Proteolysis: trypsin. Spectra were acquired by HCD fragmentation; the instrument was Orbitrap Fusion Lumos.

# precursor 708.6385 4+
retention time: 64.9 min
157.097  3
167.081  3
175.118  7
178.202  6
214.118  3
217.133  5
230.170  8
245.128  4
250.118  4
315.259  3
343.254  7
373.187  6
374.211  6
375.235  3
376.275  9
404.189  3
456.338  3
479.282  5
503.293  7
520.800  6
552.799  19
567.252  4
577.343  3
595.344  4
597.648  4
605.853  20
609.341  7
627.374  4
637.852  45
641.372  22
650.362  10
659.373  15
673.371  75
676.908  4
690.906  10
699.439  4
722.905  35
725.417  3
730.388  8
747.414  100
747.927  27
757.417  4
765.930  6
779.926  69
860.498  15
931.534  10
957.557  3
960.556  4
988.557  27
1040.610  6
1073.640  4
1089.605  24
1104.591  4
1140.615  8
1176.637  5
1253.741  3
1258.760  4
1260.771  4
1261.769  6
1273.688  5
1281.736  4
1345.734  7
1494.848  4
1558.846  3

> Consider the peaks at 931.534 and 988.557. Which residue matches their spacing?
The gap amounts to 57.023; the matching residue is glycine (G) at residue mass 57.021.

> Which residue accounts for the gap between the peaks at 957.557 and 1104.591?
They sit 147.034 apart, and that matches methionine (M) with oxidation (residue mass 147.035).

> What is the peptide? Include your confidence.
[TMT6plex]-IREESLM[Oxidation]LGAVNPSTGALPFQSLR [very strong, 99%]

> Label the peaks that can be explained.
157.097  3 ?
167.081  3 ?
175.118  7 y(1)+
178.202  6 ?
214.118  3 VN internal
217.133  5 PF-CO internal
230.170  8 cleaved tag
245.128  4 PF internal
250.118  4 ?
315.259  3 a(1)+
343.254  7 b(1)+
373.187  6 PFQ internal
374.211  6 y(6)++
375.235  3 y(3)+
376.275  9 ?
404.189  3 ?
456.338  3 ?
479.282  5 b(6)++
503.293  7 y(4)+
520.800  6 ?
552.799  19 b(7)++
567.252  4 ?
577.343  3 ?
595.344  4 ?
597.648  4 ?
605.853  20 ?
609.341  7 b(8)++
627.374  4 ?
637.852  45 b(9)++
641.372  22 ?
650.362  10 y(5)+
659.373  15 ?
673.371  75 b(10)++
676.908  4 ?
690.906  10 ?
699.439  4 ?
722.905  35 b(11)++
725.417  3 ?
730.388  8 y(6)-NH3+
747.414  100 y(6)+
747.927  27 ?
757.417  4 ?
765.930  6 ?
779.926  69 b(12)++
860.498  15 y(7)+
931.534  10 y(8)+
957.557  3 b(6)+
960.556  4 ?
988.557  27 y(9)+
1040.610  6 ?
1073.640  4 ?
1089.605  24 y(10)+
1104.591  4 b(7)+
1140.615  8 ?
1176.637  5 y(11)+
1253.741  3 ?
1258.760  4 ?
1260.771  4 ?
1261.769  6 ?
1273.688  5 y(12)+
1281.736  4 b(10)-CH4SO+
1345.734  7 b(10)+
1494.848  4 b(12)-CH4SO+
1558.846  3 b(12)+

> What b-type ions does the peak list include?
b1, b6, b7, b8, b9, b10, b11 and b12.